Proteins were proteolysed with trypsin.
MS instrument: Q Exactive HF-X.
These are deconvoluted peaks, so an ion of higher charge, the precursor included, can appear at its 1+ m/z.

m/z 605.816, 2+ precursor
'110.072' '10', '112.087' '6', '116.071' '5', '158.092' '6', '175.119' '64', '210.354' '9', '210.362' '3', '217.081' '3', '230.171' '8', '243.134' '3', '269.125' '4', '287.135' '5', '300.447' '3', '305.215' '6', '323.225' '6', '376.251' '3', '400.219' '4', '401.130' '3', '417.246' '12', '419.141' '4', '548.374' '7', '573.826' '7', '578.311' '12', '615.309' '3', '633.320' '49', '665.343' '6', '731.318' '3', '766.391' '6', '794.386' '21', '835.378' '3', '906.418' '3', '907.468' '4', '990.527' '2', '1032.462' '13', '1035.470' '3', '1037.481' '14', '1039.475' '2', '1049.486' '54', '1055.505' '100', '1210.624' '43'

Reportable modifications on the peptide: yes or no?
Yes. Mods: a TMTpro tag on the N-terminus.

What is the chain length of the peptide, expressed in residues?
Its length is 8 residues.

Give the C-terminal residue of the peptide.
R (arginine).

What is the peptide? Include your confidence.
(tmtpro)-ASDSELER
ID confidence: 0.99

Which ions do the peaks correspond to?
112.087 -> Imm-R-NH3, 158.092 -> y1-NH3, 175.119 -> y1, 287.135 -> y2-NH3, 305.215 -> intact tag, 376.251 -> b1, 400.219 -> y3-NH3, 417.246 -> y3, 419.141 -> SDSE internal, 578.311 -> b3, 615.309 -> y5-H2O, 633.320 -> y5, 665.343 -> b4, 731.318 -> y6-NH3, 766.391 -> a5, 794.386 -> b5, 835.378 -> y7, 907.468 -> b6, 1210.624 -> parent

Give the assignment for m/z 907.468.
At m/z 907.468: b6, corresponding to the first 6 residues (ASDSEL), charge 1+.

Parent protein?
Plectin (PLEC, Q15149), residues 2038 to 2045.